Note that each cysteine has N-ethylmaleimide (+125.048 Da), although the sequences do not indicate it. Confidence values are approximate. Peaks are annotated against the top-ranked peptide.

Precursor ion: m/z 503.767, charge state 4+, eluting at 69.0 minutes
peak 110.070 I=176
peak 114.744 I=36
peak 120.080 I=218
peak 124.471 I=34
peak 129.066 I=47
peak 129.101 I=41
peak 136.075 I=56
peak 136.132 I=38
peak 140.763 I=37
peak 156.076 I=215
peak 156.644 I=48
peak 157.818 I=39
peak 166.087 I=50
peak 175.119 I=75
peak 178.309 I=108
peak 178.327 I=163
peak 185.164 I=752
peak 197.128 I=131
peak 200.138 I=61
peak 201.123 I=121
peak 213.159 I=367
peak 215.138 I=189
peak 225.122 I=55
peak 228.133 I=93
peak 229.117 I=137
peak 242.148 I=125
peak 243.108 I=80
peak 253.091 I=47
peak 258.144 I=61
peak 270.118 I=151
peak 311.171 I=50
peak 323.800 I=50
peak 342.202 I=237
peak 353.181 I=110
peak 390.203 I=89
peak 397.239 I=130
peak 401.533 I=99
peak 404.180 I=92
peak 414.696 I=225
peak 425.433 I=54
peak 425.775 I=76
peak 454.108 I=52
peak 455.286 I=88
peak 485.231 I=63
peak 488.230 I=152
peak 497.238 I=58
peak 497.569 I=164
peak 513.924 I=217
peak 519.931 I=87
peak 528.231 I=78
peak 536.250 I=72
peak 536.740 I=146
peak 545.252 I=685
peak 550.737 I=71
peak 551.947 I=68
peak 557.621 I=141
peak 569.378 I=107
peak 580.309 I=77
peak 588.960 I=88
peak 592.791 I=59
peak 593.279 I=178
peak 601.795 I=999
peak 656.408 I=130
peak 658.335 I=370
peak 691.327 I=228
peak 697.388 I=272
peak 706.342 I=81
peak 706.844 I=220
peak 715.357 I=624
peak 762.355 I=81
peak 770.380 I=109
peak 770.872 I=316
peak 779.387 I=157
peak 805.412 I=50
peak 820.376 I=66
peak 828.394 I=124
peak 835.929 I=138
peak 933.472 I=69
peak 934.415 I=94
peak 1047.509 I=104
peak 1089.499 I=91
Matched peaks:
- y1 +H, 156.076
- y2 +N, 270.118
- y7, 691.327
- y8^2+ +H, 414.696
- y9^2+ +F, 488.230
- y10 +N, 1089.499
- y10^2+, 545.252
- y11^2+ +I, 601.795
- y11^3+, 401.533
- y12^2+ +L, 658.335
- y13^2+ +N, 715.357
- y14^2+ +Q, 779.387
- y14^3+, 519.931
- y15^2+ +L, 835.929
- y15^3+, 557.621
- b2 +IV, 213.159
- b3 +E, 342.202
- b4 +L, 455.286
- b6 +QN, 697.388
- y2-17, 253.091
- y10-17^2+, 536.740
- y11-17^2+, 593.279
- y13-17^2+, 706.844
- y14-17^2+, 770.872
- a2, 185.164
- int(NL-28), 200.138
- int(VE-28), 201.123
- int(NL), 228.133
- int(VE), 229.117
- int(LQ), 242.148
- int(QN), 243.108
- H immonium, 110.070
- F immonium, 120.080
First choice: IVELQNLINFHGGGHINH
Probability correct: 0.99
Elemental formula: C90H138N28O25
Theoretical neutral mass: 2011.0388 Da
Backbone bonds with an ion: 12 of 17
Measured neutral mass: 2011.039 Da
Termini: one end was not made by the enzyme
Residues whose order the peaks leave open: I1-V2, G12-I16

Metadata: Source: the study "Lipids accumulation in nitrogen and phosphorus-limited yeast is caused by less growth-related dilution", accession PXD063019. The study covers Yarrowia lipolytica and Rhodotorula toruloides. Recorded for this sample: strain: IFO0880; material: cells; method: label-free data-dependent acquisition, Orbitrap Fusion Lumos. Digested with trypsin. Fragmentation | HCD.